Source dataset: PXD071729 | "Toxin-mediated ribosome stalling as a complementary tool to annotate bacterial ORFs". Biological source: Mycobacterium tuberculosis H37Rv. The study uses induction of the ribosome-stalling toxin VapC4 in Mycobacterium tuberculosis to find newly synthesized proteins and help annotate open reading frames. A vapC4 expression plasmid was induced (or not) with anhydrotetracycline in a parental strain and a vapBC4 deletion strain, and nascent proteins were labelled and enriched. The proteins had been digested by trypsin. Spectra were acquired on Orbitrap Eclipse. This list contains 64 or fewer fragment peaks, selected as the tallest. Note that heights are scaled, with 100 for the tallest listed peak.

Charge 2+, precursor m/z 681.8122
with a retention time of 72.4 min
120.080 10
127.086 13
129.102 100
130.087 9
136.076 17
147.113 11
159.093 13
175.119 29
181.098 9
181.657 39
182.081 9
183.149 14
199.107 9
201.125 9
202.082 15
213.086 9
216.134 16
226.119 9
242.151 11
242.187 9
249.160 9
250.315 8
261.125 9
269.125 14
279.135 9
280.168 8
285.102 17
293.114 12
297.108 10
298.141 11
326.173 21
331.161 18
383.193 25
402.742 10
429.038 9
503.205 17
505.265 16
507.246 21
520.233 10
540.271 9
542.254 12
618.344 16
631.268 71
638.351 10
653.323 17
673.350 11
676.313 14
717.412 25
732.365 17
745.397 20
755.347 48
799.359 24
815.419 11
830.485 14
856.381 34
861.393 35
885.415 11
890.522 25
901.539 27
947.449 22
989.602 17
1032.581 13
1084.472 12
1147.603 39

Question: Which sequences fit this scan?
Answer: M(ox)HFAQPAGPLDY (prob. 99%)

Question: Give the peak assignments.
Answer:
mz,ion
120.080,imm. F
136.076,imm. Y
182.081,y(1)
226.119,internal PAG
285.102,b(2)
297.108,y(2)
326.173,internal PLD
383.193,internal GPLD
503.205,b(4)
507.246,y(4)
631.268,b(5)
732.365,y(7)
799.359,b(7)
856.381,b(8)

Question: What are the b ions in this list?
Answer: b2, b4, b5, b7 and b8.